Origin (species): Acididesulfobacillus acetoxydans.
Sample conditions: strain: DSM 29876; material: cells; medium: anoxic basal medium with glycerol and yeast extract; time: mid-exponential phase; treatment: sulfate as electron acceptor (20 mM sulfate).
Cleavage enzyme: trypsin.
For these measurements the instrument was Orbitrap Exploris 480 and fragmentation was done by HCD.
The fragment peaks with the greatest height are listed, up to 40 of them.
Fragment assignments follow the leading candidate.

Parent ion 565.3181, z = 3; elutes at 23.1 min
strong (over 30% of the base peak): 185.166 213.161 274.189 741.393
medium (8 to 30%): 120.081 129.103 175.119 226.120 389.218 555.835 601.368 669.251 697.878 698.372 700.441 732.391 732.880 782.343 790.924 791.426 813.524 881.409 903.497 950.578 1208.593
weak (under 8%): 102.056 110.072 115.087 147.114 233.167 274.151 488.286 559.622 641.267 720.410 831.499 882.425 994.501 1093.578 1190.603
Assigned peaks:
mz,ion
110.072,imm. H
175.119,y(1)+
185.166,a(2)+
213.161,b(2)+
274.189,y(2)+
389.218,y(3)+
488.286,y(4)+
601.368,y(5)+
697.878,y(13)++
700.441,y(6)+
732.391,y(14)-H2O++
732.880,y(14)-NH3++
741.393,y(14)++
790.924,y(15)++
791.426,y(15)++ M+1
813.524,y(7)+
881.409,b(9)+
950.578,y(8)+
994.501,b(10)+
1093.578,b(11)+
Proposed sequence: LVSGGTDNHLVLVDVR
Chance of being right: 99%
Could also be: nothing close
Modified residues: none | Elemental formula: C73H124N22O24 | Theoretical neutral mass: 1692.9159 Da | Intensity explained: 73% | Bonds covered: 11 of 15